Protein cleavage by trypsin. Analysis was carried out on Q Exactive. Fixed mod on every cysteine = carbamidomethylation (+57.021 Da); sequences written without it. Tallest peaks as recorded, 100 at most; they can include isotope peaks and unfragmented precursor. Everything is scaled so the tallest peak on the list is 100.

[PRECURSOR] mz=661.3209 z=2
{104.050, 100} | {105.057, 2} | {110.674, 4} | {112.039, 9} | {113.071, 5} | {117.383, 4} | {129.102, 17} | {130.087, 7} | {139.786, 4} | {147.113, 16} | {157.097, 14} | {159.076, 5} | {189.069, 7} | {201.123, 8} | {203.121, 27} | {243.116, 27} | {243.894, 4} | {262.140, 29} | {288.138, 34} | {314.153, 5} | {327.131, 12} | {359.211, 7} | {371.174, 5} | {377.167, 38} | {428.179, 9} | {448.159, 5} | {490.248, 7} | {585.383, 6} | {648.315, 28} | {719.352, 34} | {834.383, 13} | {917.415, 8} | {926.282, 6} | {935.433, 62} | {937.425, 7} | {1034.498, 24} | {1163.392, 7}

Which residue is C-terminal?
K, lysine.

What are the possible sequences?
VGMVTDAGTIDDK - 99%

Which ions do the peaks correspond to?
129.10 = a2, 130.09 = y1-NH3, 147.11 = y1, 157.10 = b2, 159.08 = GT internal, 189.07 = GM internal, 201.12 = VT internal, 262.14 = y2, 288.14 = b3, 377.17 = y3, 490.25 = y4, 648.32 = y6, 719.35 = y7, 834.38 = y8, 917.42 = y9-H2O, 935.43 = y9, 1034.50 = y10

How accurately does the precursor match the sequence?
Using the theoretical m/z of 661.3188, one obtains an error of +3.1 ppm.

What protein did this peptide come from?
ABC transporter substrate-binding protein PnrA-like domain-containing protein (HMPREF9195_00118, A0AA87THL6, Treponema medium), residues 38 to 50; number of other genes with the same peptide: 1.